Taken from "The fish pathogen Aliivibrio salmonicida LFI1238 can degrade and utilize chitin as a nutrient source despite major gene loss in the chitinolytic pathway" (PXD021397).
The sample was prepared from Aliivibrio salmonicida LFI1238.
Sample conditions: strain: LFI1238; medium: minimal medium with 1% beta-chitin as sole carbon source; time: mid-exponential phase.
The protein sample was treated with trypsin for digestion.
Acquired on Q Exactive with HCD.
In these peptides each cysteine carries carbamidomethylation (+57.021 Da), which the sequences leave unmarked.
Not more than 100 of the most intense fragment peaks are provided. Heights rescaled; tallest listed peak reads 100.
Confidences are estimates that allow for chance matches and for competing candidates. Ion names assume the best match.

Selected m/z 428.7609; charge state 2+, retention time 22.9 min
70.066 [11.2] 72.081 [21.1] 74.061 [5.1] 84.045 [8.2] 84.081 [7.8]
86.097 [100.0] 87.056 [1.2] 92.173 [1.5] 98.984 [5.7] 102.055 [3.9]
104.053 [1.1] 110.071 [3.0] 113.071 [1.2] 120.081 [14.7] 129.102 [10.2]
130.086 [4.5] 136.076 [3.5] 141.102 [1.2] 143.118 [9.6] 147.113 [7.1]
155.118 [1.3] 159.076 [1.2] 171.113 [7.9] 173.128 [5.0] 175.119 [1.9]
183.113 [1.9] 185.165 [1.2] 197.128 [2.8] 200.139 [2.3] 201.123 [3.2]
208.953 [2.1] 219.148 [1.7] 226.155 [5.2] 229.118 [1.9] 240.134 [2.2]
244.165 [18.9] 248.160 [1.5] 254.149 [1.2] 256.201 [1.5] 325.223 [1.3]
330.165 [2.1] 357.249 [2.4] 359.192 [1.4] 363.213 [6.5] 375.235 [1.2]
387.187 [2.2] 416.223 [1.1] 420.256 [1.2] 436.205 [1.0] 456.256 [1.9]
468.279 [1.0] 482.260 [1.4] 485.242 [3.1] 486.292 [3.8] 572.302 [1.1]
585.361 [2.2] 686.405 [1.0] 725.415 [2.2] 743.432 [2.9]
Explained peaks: y1 +K = 147.113; y2 +P = 244.165; y3 +L = 357.249; y4 +E = 486.292; y5 +V = 585.361; y6 +T = 686.405; y7 +G = 743.432; b2 +LG = 171.113; y1-H2O = 129.102; y1-NH3 = 130.086; y2-H2O = 226.155; y4-H2O = 468.279; y7-H2O = 725.415; y7-H2O++ = 363.213; b3-H2O = 254.149; b5-H2O = 482.260; a2 = 143.118; int GT = 159.076; int TV-CO = 173.128; int TV-H2O = 183.113; int TV = 201.123; int VE = 229.118; int TVE = 330.165; int GTVE = 387.187; immonium P = 70.066; immonium V = 72.081; immonium T = 74.061; immonium E-H2O = 84.045; immonium K-NH3 = 84.081; immonium L/I = 86.097; immonium E = 102.055
Best match: LGTVELPK, probability 0.99
Formula: C39H69N9O12; Share of listed intensity explained: 80%; Cleavages seen: 7 of 7; From protein: Sigma-E factor regulatory protein RseB (VSAL_I2529, B6EKN3); Taxon: Aliivibrio salmonicida; Measured neutral mass: 855.507 Da